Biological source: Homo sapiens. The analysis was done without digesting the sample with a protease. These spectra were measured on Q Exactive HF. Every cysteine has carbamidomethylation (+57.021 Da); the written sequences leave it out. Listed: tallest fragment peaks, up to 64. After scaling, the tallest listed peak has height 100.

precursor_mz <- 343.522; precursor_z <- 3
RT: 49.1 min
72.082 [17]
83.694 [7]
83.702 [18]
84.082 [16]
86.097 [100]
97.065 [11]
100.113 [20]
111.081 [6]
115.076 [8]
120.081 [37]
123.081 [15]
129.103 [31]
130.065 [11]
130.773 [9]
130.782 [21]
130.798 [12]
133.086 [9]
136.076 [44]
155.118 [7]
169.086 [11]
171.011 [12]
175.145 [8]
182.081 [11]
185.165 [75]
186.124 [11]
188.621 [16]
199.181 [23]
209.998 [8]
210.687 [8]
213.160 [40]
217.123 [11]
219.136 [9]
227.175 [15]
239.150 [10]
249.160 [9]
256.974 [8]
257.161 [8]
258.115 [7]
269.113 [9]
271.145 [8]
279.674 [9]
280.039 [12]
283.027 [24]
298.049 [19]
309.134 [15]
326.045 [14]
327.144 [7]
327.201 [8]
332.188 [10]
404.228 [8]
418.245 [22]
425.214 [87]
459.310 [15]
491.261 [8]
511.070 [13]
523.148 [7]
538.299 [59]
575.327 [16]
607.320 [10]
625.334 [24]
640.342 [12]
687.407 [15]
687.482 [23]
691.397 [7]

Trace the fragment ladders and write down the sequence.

The precursor m/z of 343.522 at charge 3+ translates to a neutral mass of 1027.544 Da.

Series: y; read from: C-terminus; start: water plus a proton (19.018):
y1 182.081: +163.063 = Y
y2 269.113: +87.032 = S
y3 425.214: +156.101 = R
y4 538.299: +113.085 = L/I
y5 625.334: +87.035 = S
Whole peptide (MH+) minus the last y ion: 403.22 = an unread stretch

b series, read from the N-terminus, beginning at a proton (1.007):
b2 186.124: +185.117 = tentatively G + K, order unknown
b3 257.161: +71.037 = A
b4 404.228: +147.067 = F
b5 491.261: +87.033 = S

Partial sequence: {185.117}AFSLRSY. Mass does not tell L from I, so L stands for either.

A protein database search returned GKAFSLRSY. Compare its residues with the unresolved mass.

185.117: GK, 185.116 by calculation
Total: 1027.545 Da calculated, 1027.544 Da from the precursor.

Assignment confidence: 0.99
Peak labels:
L/I immonium 86.10
y3 425.21
y4 538.30
Y immonium 136.08
F immonium 120.08
y5 625.33
K-NH3 immonium 84.08
y1 182.08
b2 186.12
y5-H2O 607.32
b3-H2O 239.15
y2 269.11
b3 257.16
b5 491.26
b4 404.23